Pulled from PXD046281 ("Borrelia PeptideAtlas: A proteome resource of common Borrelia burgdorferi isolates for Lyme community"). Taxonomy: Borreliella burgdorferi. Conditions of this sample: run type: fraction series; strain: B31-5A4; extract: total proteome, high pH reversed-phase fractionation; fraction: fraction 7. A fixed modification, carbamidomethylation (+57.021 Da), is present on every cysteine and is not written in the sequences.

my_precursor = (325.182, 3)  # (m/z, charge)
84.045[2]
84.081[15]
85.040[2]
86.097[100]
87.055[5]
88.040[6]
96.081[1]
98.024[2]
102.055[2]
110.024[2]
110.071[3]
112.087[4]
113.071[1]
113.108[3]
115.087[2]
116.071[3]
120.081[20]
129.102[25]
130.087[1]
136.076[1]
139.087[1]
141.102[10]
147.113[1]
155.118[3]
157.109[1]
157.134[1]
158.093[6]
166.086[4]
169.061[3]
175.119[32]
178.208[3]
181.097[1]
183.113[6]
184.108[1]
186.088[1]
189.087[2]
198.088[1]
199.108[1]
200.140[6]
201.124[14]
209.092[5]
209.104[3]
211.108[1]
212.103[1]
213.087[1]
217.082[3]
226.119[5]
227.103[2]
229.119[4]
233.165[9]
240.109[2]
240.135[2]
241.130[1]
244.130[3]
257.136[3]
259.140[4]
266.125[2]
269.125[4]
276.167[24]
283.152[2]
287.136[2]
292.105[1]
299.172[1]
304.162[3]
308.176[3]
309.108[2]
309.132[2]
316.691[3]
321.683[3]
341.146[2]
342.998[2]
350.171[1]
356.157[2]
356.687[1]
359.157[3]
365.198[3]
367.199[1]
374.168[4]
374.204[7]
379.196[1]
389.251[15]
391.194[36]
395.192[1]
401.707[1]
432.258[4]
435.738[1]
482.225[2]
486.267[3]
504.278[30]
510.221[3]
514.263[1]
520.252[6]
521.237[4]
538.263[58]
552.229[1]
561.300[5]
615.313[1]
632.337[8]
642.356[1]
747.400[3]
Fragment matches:
175.12 y1
276.17 y2
391.19 y3
504.28 y4
157.11 y1-H2O
158.09 y1-NH3
259.14 y2-NH3
374.17 y3-NH3
486.27 y4-H2O
244.13 y4-NH3++
86.10 imm(L/I)
112.09 imm(R-NH3)
Candidates, best first:
1. TLGPTLN[+0.9840]TR (secure, 99%)
Molecular formula: C41H72N12O15
Calculated monoisotopic mass: 972.5240 Da
Share of listed intensity explained: 40%
Neutral mass: 972.524 Da
Order taken from the database: T1-T5